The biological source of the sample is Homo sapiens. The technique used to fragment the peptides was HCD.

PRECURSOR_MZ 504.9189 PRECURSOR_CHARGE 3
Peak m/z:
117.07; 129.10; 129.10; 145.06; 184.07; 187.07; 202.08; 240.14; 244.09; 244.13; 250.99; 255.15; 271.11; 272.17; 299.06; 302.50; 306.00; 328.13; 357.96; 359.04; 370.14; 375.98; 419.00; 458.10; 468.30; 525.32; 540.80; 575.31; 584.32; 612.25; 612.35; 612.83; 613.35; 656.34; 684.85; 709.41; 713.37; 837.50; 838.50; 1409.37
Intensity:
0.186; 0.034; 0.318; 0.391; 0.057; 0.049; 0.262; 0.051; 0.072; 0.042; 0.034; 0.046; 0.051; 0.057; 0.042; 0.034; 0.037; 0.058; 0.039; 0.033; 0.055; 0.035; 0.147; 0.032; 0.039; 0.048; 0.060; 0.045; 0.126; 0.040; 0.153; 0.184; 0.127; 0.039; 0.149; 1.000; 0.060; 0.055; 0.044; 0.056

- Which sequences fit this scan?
  SGGSGSGGEKPSGPVPR - 0.99

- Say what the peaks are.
  - 272.17: y2
- 468.30: y4
- 525.32: y5
- 612.35: y6
- 709.41: y7
- 837.50: y8
- 540.80: y11++
- 584.32: y12++
- 612.83: y13++
- 656.34: y14++
- 684.85: y15++
- 713.37: y16++
- 145.06: b2
- 202.08: b3
- 255.15: y2-NH3
- 575.31: y12-H2O++
- 184.07: b3-H2O
- 271.11: b4-H2O
- 328.13: b5-H2O
- 117.07: a2
- 187.07: internal GE
- 244.09: internal GGE

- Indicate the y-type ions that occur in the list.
  y2, y4, y5, y6, y7, y8, y11, y12, y13, y14, y15 and y16.